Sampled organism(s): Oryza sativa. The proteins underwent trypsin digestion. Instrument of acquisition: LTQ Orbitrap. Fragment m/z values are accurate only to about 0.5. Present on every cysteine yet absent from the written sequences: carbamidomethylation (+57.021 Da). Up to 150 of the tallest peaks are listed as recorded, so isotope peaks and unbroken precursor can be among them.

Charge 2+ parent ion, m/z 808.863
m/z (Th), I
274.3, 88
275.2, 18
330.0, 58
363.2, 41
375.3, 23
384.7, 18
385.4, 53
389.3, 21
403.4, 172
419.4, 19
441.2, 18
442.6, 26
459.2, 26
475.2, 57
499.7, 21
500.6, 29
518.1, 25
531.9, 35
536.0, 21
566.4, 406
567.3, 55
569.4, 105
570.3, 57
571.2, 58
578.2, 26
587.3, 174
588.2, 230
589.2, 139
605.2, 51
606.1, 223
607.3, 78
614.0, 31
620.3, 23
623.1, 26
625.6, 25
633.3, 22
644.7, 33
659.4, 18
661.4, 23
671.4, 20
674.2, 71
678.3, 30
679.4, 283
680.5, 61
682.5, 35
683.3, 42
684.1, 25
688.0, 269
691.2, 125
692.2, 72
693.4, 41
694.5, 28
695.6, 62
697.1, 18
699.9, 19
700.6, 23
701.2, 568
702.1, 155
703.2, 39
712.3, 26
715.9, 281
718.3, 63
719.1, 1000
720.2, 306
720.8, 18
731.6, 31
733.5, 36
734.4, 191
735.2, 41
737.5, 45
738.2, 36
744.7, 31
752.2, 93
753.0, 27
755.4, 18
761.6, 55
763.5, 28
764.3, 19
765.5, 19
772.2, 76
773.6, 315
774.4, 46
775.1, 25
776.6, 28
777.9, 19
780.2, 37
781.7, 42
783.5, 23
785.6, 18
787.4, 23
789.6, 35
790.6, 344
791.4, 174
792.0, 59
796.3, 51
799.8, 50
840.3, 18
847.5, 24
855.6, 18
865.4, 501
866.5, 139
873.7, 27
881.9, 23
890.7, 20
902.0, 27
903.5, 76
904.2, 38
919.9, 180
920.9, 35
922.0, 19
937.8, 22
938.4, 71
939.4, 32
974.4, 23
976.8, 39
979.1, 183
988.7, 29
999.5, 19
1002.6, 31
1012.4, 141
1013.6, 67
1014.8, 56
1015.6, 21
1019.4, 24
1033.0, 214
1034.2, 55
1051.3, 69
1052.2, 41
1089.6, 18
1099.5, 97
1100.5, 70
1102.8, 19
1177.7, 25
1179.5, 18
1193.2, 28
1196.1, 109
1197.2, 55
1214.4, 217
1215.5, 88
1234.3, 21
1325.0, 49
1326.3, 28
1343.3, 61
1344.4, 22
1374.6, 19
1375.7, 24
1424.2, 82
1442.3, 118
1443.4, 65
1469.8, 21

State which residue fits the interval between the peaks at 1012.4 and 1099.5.
It works out to 87.1, which fits serine (S) (residue mass 87.0).

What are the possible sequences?
ELCDSFGEIYEVR 0.99

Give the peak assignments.
274.3,y2
403.4,y3
518.1,b4
566.4,y4
567.3,y4 M+1
587.3,b5-H2O
605.2,b5
661.4,y5-H2O
679.4,y5
680.5,y5 M+1
688.0,y11(2+)
734.4,b6-H2O
735.2,b6-H2O M+1
752.2,b6
847.5,y7-H2O
865.4,y7
866.5,y7 M+1
938.4,b8
939.4,b8 M+1
1012.4,y8
1013.6,y8 M+1
1051.3,b9
1052.2,b9 M+1
1099.5,y9
1100.5,y9 M+1
1214.4,b10 or y10

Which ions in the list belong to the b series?
b4, b5, b6, b8 and b9.